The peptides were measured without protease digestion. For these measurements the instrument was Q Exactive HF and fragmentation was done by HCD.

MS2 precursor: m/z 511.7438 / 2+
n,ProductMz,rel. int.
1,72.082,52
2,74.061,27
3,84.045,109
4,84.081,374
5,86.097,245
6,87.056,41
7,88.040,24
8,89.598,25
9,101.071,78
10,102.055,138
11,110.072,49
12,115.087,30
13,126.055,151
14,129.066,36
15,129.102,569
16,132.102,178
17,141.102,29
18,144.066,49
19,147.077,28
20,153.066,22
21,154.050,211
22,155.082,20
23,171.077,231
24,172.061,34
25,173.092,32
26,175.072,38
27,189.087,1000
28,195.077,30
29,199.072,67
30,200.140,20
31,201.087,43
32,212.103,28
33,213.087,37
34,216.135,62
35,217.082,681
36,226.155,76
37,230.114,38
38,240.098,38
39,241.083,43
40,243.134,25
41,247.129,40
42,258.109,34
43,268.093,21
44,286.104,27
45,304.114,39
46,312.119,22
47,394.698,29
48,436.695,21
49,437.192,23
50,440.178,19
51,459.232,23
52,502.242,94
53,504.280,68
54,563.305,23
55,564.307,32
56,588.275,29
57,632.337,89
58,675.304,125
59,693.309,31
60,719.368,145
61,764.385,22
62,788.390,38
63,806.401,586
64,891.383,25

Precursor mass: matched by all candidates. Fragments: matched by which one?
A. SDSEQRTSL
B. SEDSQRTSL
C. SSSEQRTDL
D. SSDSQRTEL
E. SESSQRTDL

Option: E; peptide: SESSQRTDL. Matched b and y ion counts: 2 for A, 4 for B, 7 for C, 3 for D and 10 for E.

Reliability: near certain
Marked peaks: y1 132.10, y2 247.13, y4 504.28, y5 632.34, y6 719.37, y7 806.40, b2 217.08, b3 304.11, b6 675.30, b8 891.38, y7-H2O 788.39, y7-H2O++ 394.70, b2-H2O 199.07, b3-H2O 286.10, b8-H2O++ 437.19, a2 189.09, internal SS-CO 147.08, internal SS 175.07, internal SSQR 459.23, immonium T 74.06, immonium E-H2O 84.05, immonium L/I 86.10, immonium D 88.04, immonium Q 101.07, immonium E 102.06